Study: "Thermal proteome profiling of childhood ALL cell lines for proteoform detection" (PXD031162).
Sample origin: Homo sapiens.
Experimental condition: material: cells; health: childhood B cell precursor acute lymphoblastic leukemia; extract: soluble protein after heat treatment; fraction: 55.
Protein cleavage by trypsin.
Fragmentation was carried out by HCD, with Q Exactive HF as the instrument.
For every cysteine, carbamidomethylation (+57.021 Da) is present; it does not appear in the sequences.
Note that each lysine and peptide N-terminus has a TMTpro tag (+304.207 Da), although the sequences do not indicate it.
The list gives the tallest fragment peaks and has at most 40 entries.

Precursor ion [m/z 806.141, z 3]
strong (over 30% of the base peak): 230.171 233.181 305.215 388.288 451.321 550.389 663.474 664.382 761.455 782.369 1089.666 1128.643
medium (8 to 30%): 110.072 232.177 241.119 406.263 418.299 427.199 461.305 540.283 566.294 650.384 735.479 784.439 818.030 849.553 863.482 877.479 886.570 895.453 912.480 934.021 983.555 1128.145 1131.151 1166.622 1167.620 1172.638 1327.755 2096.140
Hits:
* TCTDIKPE(+14.02)WLVK (90%)
PTMs: methylation on E8; Monoisotopic mass: 2415.4017 Da; Share of listed intensity explained: 62%; Backbone bonds with an ion: 9 of 11; From protein: ATP-dependent RNA helicase DHX15 (DHX15, O43143); Residues: 749-760; Organism: Homo sapiens; Precursor neutral mass: 2415.401 Da; Order taken from the database: T3-D4, P7-E8
Ions assigned: 241.119 (PE(+14.02) internal); 305.215 (intact tag); 406.263 (b1+); 427.199 (PE(+14.02)W internal); 451.321 (y1+); 540.283 (PE(+14.02)WL internal); 550.389 (y2+); 566.294 (b2+); 663.474 (y3+); 664.382 (b6++); 782.369 (b4+); 784.439 (b8++); 818.030 (y8++); 849.553 (y4+); 877.479 (b9++); 895.453 (b5+); 934.021 (b10++); 983.555 (b11++); 1089.666 (y6+); 1327.755 (b6+)